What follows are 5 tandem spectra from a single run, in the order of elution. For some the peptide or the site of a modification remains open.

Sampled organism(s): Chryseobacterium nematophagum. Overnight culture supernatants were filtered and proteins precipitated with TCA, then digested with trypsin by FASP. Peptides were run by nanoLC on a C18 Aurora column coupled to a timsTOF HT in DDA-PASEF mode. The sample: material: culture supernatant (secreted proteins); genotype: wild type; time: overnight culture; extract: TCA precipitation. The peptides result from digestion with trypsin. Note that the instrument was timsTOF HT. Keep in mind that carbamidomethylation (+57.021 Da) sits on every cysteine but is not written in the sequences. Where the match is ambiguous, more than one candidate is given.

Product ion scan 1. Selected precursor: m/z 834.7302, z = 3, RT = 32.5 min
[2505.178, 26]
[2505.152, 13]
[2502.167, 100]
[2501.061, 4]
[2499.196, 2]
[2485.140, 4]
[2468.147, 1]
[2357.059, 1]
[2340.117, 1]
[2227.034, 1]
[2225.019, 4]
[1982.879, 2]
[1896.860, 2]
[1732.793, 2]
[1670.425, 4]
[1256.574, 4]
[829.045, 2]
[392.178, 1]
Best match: YIDKSYIQ(+0.98)SFPNQ(+0.98)GHTMNASAK
Estimated probability: 0.20
Could also be: YIDKSYIQ(+0.98)SFPN(+0.98)QGHTMNASAK [0.15]; YIDKSYIQ(+0.98)SFPNQGHTMN(+0.98)ASAK [0.15]; YIDKSYIQSFPNQGHTMN(+0.98)ASAK isolated at M+1 [0.10]; another sequence or form [0.40]
Interpreted peaks, assuming the first: 1256.574 -> y12; 1732.793 -> y16; 1982.879 -> y18; 392.178 -> b3; 829.045 -> prec-17(3+); 2502.167 -> prec

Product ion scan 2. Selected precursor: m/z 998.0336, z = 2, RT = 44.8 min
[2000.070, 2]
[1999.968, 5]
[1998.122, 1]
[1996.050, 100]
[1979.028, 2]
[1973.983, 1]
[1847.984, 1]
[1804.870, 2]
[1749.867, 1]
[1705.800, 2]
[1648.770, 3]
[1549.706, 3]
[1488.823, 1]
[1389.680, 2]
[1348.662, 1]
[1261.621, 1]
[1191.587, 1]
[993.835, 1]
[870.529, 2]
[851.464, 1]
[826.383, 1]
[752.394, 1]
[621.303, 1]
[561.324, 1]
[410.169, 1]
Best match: FFN(+0.98)VTNTGDKPLVLSN(+0.98)VK
Estimated probability: 0.65
Could also be: another sequence or form [0.35]
Interpreted peaks: 561.324 -> y5; 870.529 -> y8; 1847.984 -> y17; 410.169 -> b3; 1749.867 -> b16

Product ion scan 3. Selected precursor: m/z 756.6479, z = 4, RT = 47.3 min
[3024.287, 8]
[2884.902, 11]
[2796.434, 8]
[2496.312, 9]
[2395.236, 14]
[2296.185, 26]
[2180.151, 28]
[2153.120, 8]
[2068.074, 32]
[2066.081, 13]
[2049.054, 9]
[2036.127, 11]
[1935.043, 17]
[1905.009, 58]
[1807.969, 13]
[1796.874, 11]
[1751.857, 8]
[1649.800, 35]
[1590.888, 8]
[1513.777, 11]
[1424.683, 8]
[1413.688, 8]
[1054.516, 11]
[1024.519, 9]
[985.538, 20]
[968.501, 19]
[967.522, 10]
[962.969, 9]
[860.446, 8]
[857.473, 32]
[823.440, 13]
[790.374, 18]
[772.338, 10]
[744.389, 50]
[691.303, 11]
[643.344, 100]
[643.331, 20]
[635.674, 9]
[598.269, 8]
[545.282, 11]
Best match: unknown

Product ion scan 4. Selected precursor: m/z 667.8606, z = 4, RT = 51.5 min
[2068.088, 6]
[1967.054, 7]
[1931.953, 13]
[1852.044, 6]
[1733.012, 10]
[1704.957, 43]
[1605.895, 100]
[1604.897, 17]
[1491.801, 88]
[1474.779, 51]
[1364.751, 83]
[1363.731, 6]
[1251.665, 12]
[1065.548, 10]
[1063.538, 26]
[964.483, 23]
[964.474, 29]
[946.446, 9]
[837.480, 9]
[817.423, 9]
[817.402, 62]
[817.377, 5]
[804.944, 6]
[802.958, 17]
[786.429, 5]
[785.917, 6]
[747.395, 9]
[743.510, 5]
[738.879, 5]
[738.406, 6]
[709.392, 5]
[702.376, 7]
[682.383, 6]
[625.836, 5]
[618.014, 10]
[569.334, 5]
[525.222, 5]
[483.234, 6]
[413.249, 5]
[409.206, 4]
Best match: KAVNTSTDFVIQLDNAIKNSYVVK isolated at M+1
Estimated probability: 0.90
Elemental formula: C119H195N31O38
Theoretical neutral mass: 2666.4279 Da
Share of listed intensity explained: 60%
Interpreted peaks: 709.392 -> y6; 837.480 -> y7; 625.836 -> y11(2+); 1363.731 -> y12; 682.383 -> y12(2+); 1491.801 -> y13; 1604.897 -> y14; 802.958 -> y14(2+); 413.249 -> b4; 702.376 -> b7; 817.402 -> b8; 409.206 -> b8(2+); 964.474 -> b9; 1063.538 -> b10; 1474.779 -> y13-17; 946.446 -> b9-18; 1605.895 -> y14 M+1

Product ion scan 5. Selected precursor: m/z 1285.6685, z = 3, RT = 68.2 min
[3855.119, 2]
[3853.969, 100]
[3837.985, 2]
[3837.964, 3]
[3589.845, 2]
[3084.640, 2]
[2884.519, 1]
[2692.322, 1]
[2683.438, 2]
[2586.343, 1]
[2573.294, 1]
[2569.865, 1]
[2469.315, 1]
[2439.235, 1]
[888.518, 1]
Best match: TYSYSGLAQTVVDGKNTLVLDTEYAYIALSDKGVAK isolated at M+1
Estimated probability: 0.55
Could also be: another sequence or form [0.45]
Interpreted peaks: 888.518 -> y9; 2469.315 -> y23; 2683.438 -> y25; 3589.845 -> y34; 2439.235 -> b23-17; 3853.969 -> prec